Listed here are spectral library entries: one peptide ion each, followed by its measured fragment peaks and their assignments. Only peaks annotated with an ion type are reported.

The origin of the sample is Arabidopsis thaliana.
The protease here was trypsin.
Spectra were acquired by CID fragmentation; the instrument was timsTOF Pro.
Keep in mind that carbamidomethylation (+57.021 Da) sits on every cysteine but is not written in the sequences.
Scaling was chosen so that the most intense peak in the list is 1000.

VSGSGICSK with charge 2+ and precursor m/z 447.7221
mz[248.075]=12 "internal-CS";
mz[258.150]=13 "internal-SGI";
mz[331.147]=24 "internal-GIC";
mz[376.171]=45 "y3-H2O";
mz[394.181]=281 "y3";
mz[418.180]=34 "internal-SGIC";
mz[507.271]=59 "y4";
mz[546.274]=12 "y5-H2O";
mz[564.289]=253 "y5";
mz[651.322]=235 "y6";
mz[690.332]=99 "y7-H2O";
mz[708.343]=727 "y7";
mz[777.366]=149 "y8-H2O";
mz[795.377]=1000 "y8"
Probability correct: 99%

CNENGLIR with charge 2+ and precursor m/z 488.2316
mz[258.055]=90 "b2-NH3";
mz[271.182]=53 "y2-NH3";
mz[275.087]=158 "b2";
mz[404.128]=97 "b3";
mz[458.315]=1000 "y4";
mz[479.237]=152 "precursor-H2O++";
mz[555.330]=275 "y5-NH3";
mz[572.360]=135 "y5";
mz[575.196]=54 "b5";
mz[684.383]=189 "y6-NH3";
mz[701.405]=955 "y6";
mz[815.446]=412 "y7"
Probability correct: 90%